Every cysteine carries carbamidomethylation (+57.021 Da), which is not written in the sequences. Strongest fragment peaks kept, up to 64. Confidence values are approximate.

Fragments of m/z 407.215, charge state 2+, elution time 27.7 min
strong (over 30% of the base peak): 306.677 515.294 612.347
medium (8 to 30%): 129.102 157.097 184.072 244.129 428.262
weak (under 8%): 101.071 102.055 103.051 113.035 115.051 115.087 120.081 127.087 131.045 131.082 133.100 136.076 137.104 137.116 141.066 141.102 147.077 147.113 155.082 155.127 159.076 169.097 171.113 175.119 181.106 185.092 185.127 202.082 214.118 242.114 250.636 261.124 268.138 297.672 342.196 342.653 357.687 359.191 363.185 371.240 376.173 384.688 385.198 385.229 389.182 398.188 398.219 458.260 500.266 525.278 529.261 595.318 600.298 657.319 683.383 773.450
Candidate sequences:
1. (+43.01)-SAPSGPVR, almost certain
Modifications: carbamylation on the N-terminus
Monoisotopic mass: 812.4141 Da
Intensity explained: 65%
Bond coverage: 6 of 7
Protein: RNA-binding motif protein, X chromosome (RBMX, P38159)
Location: 165-172
Organism: Homo sapiens
Matched peaks:
* 103.05 = a1
* 127.09 = GP-CO internal
* 131.05 = b1
* 141.10 = AP-CO internal
* 155.08 = GP internal
* 157.10 = PS-CO internal
* 169.10 = AP internal
* 175.12 = y1
* 184.07 = b2-H2O
* 185.09 = PS internal
* 202.08 = b2
* 242.11 = PSG internal
* 297.67 = y6-H2O²⁺
* 306.68 = y6²⁺
* 342.20 = y7²⁺
* 371.24 = y3
* 428.26 = y4
* 515.29 = y5
* 595.32 = y6-NH3
* 612.35 = y6
* 683.38 = y7

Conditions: Sample source (organism): Homo sapiens. The sample: material: cells; strain: 143B.TK- and its rho0 derivative (mixed); method: SILAC labelling, Q Exactive; silac mix: rho0 cells versus parental 143B.TK- cells. The proteins underwent trypsin digestion. The peptide ions were fragmented by HCD.